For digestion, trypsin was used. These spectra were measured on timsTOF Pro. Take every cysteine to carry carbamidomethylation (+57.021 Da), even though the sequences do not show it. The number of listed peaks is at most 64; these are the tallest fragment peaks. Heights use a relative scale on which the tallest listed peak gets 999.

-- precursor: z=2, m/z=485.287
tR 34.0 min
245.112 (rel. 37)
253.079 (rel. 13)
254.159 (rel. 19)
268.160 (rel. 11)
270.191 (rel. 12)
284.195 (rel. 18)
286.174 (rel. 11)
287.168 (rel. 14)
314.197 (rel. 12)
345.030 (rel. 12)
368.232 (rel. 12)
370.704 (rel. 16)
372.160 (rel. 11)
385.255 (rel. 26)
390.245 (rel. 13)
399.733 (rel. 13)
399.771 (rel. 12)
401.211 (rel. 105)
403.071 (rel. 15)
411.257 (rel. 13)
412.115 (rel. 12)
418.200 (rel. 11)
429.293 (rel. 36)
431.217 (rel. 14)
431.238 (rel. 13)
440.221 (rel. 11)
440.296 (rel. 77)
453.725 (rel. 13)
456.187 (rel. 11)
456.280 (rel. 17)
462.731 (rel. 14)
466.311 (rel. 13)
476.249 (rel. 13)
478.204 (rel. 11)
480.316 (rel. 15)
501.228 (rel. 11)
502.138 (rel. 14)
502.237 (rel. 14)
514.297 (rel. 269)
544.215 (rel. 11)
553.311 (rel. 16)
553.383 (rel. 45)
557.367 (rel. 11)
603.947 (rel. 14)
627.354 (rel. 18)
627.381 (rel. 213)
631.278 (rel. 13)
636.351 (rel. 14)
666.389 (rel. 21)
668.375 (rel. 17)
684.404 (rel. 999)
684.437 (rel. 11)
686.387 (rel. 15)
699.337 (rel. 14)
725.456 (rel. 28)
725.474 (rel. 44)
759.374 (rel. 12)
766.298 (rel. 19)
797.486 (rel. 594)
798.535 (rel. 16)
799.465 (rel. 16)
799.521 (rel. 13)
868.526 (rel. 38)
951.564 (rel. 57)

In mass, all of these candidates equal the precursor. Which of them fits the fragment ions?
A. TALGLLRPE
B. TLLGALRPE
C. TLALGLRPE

A (TALGLLRPE). The number of matched b and y ions is 11 for A, 6 for B and 8 for C.

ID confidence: very high, 99%
Labelled peaks:
ion	m/z
y2+	245.112
int(RP)	254.159
int(LR)	270.191
int(LGL)	284.195
b3+	286.174
y5++	314.197
y7-H2O++	390.245
y3+	401.211
int(GLLR)	440.296
b5+	456.280
y4+	514.297
y5+	627.381
y6-H2O+	666.389
y6+	684.404
b7+	725.474
y7+	797.486
y8+	868.526